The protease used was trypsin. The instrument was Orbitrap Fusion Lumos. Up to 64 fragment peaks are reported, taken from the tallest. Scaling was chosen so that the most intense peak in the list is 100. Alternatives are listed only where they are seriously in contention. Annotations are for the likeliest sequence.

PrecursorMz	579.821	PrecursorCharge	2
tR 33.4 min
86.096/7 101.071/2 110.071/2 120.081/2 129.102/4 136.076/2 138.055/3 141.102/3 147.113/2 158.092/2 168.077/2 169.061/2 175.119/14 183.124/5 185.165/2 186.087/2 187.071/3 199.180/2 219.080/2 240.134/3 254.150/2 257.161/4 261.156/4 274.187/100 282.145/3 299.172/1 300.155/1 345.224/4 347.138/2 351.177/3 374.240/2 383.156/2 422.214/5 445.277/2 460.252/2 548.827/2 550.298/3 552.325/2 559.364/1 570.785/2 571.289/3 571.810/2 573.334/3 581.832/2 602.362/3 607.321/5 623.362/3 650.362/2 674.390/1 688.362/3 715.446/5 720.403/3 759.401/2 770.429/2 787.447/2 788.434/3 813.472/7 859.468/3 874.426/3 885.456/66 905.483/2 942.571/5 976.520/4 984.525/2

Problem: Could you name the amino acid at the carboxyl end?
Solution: Arginine, symbol R.

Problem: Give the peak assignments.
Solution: L/I immonium 86.096; F immonium 120.081; y1-NH3 158.092; y1 175.119; b1 183.124; internal AN 186.087; y2-NH3 257.161; y2 274.187; internal NAI 299.172; b3-NH3 351.177; b4-NH3 422.214; b5 552.325; y5 607.321; b6 623.362; y6 720.403; b7 770.429; b8 885.456; y8 905.483; y9 976.520; b9 984.525

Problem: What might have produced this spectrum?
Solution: (+26.02)-RANAIAFDVR (high)

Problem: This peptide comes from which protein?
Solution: Formimidoyltransferase-cyclodeaminase (PI172_0874, A0AAD1F717), residues 212 to 221 (other genes whose proteins hold it: 2).